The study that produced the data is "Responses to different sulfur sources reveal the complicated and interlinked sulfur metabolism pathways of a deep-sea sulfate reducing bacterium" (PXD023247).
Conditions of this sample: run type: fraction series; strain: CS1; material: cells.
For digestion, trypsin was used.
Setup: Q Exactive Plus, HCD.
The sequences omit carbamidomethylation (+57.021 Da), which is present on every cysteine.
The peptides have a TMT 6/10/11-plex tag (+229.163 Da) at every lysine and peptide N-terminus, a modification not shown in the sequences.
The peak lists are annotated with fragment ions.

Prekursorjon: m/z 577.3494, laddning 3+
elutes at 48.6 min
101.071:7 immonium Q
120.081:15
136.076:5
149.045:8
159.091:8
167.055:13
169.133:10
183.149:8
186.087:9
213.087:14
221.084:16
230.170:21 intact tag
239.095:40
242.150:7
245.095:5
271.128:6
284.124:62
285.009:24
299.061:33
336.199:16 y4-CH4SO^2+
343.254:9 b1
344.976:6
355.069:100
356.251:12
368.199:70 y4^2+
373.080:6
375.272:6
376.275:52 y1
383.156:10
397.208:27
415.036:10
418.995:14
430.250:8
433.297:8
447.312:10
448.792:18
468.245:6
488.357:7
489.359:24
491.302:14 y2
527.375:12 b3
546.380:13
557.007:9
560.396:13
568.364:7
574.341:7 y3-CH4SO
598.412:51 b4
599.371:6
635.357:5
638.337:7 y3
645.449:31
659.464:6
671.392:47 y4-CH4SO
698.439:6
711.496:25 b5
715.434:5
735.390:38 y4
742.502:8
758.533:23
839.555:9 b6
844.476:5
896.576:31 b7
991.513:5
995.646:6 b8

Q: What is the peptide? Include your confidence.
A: LLAALQGVPM[Oxidation]DK, 0.99

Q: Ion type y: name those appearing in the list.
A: y1, y2, y3 and y4.